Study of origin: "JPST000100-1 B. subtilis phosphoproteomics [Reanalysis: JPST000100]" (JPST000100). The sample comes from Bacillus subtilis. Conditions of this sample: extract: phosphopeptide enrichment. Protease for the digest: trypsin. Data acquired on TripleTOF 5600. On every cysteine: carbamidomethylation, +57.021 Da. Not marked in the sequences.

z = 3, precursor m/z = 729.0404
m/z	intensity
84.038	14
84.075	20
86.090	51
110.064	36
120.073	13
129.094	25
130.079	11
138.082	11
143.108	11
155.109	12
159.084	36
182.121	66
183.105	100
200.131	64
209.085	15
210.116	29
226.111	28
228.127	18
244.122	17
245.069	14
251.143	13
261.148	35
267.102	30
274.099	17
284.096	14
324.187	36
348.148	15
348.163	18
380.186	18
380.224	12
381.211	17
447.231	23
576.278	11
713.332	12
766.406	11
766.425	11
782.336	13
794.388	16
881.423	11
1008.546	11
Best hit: QVLGLSADELHEVFAEWNK (prob. 60%) or anything else (prob. 40%)
Measured neutral mass: 2184.099 Da
Interpreted peaks:
84.038	14	unassigned
84.075	20	unassigned
86.090	51	unassigned
110.064	36	unassigned
120.073	13	unassigned
129.094	25	unassigned
130.079	11	unassigned
138.082	11	unassigned
143.108	11	unassigned
155.109	12	unassigned
159.084	36	unassigned
182.121	66	unassigned
183.105	100	unassigned
200.131	64	unassigned
209.085	15	unassigned
210.116	29	unassigned
226.111	28	unassigned
228.127	18	unassigned
244.122	17	unassigned
245.069	14	unassigned
251.143	13	unassigned
261.148	35	unassigned
267.102	30	unassigned
274.099	17	unassigned
284.096	14	unassigned
324.187	36	b3-NH3
348.148	15	unassigned
348.163	18	unassigned
380.186	18	unassigned
380.224	12	b4-H2O
381.211	17	b4-NH3
447.231	23	y3
576.278	11	y4
713.332	12	unassigned
766.406	11	b8-H2O
766.425	11	unassigned
782.336	13	unassigned
794.388	16	y6
881.423	11	unassigned
1008.546	11	b10-H2O